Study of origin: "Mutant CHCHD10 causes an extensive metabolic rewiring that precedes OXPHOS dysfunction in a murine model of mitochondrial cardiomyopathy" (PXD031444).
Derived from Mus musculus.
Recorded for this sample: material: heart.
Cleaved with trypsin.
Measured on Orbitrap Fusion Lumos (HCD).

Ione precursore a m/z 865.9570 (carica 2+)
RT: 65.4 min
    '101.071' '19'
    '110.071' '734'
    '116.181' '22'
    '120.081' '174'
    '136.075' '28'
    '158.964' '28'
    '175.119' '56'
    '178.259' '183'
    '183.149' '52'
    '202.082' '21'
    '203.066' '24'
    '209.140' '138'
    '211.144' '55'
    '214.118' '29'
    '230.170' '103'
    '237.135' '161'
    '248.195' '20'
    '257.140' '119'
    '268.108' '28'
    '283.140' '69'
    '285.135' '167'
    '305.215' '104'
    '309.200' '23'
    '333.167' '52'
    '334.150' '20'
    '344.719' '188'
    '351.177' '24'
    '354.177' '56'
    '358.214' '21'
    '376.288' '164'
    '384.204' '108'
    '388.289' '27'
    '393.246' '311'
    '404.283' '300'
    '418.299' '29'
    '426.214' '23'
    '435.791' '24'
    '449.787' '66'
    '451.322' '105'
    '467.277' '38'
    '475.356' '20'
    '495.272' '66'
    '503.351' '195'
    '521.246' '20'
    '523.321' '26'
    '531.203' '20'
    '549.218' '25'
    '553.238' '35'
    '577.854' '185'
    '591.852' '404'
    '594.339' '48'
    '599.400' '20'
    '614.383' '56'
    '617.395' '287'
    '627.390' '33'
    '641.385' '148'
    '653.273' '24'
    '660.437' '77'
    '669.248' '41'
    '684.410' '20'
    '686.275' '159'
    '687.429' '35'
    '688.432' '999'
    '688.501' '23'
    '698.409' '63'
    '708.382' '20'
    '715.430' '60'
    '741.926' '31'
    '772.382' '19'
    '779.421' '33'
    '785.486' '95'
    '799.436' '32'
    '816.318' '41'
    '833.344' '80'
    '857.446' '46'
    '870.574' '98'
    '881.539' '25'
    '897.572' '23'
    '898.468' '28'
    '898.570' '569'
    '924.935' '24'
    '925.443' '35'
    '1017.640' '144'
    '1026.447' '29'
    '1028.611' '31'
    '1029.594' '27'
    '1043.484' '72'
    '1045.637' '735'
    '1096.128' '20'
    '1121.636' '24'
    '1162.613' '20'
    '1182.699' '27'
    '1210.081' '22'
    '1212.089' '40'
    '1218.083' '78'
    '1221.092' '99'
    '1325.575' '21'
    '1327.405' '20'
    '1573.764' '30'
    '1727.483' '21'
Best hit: [TMTpro]-VVNAPIFHVNSDD (99%)
Modified residues: a TMTpro tag on the N-terminus
Chemical formula: C71[13C]7H120N18[15N]2O24
Matched intensity: 73%
Protein: 2-oxoglutarate dehydrogenase complex component E1 (Ogdh, Q60597)
Residues: 467-479
Peptide ends: one end was not made by the enzyme
Residues whose order the peaks leave open: none
Assignments:
688.432 → b4
1045.637 → b7
110.071 → imm. H
898.570 → b6
591.852 → b8++
404.283 → b1
617.395 → b3
503.351 → b2
120.081 → imm. F
285.135 → internal-FH
376.288 → a1
237.135 → internal-HV
686.275 → y6
641.385 → b9++
1017.640 → a7
209.140 → internal-HV-CO
257.140 → internal-FH-CO
384.204 → internal-FHV
305.215 → cleaved tag
870.574 → a6
785.486 → b5
833.344 → y7
660.437 → a4
1043.484 → y9
283.140 → internal-NAP
495.272 → internal-PIFH
698.409 → b10++
211.144 → internal-PI
183.149 → internal-PI-CO
594.339 → internal-PIFHV
857.446 → prec-NH3++
669.248 → y6-NH3
816.318 → y7-NH3
799.436 → b12++
1028.611 → b7-NH3
741.926 → b11++
214.118 → internal-VN
1026.447 → y9-NH3
1182.699 → b8
881.539 → b6-NH3
549.218 → y5
351.177 → internal-HVN
203.066 → internal-SD
358.214 → internal-PIF
202.082 → internal-NS
708.382 → internal-PIFHVN
531.203 → y5-H2O
475.356 → a2